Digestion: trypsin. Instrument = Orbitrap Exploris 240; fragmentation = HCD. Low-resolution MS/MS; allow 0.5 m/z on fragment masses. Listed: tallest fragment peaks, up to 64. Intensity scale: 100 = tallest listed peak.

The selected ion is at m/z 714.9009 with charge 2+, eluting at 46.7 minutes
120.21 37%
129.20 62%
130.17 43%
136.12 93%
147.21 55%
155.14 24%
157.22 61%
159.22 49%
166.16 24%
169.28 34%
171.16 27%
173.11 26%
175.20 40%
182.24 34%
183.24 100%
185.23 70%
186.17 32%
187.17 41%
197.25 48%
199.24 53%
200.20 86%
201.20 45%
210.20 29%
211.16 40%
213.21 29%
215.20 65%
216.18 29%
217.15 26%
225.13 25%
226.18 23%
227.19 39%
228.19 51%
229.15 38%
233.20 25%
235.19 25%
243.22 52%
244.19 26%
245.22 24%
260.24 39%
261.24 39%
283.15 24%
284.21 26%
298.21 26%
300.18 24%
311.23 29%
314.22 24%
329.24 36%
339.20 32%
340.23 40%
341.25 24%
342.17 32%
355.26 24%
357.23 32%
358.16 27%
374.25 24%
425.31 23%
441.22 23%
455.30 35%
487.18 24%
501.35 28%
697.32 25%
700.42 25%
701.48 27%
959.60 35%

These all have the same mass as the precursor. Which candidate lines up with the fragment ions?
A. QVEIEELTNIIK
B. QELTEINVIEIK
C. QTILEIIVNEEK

Option A. Match counts for b and y ions: 7 for A, 3 for B and 2 for C.

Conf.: 99%
Fragment ions: y1-H2O (129.20), y1 (147.21), a2 (200.20), b2-H2O (210.20), b2-NH3 (211.16), b2 (228.19), y2 (260.24), a3 (329.24), b3-H2O (339.20), b3-NH3 (340.23), y3-H2O (355.26), b3 (357.23), y4 (487.18), a6 (700.42), y6 (701.48), y8 (959.60)